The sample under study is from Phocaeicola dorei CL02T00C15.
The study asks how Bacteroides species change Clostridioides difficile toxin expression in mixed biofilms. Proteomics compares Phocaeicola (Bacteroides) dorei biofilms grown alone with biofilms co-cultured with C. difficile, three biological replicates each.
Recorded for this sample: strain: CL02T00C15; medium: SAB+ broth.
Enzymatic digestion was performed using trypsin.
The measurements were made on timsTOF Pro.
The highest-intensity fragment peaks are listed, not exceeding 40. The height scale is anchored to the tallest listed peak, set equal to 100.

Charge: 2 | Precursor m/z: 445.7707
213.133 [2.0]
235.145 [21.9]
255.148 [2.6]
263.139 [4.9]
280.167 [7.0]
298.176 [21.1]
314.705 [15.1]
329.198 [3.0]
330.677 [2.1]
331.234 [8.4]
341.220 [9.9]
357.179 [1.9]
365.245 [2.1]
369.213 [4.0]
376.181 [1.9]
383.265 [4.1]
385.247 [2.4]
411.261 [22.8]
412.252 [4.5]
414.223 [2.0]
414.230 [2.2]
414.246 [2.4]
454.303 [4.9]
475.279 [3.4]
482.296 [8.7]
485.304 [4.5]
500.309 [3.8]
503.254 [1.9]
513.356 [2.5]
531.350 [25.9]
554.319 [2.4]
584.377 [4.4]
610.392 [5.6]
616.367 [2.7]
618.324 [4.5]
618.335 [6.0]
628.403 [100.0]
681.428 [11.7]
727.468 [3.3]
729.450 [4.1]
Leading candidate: YVPSIIAK
Posterior probability: 99%
Chemical formula: C43H71N9O11
Precursor error: -0.5 ppm
Explained intensity: 71%
Peak labels: y6 at 628.403, y5 at 531.350, int(PSII) at 411.261, a2 at 235.145, int(PSI) at 298.176, y6^2 at 314.705, int(PSIIA) at 482.296, y3 at 331.234, int(PSI-H2O) at 280.167, y6-H2O at 610.392, b2 at 263.139, y7 at 727.468, int(SIIA) at 385.247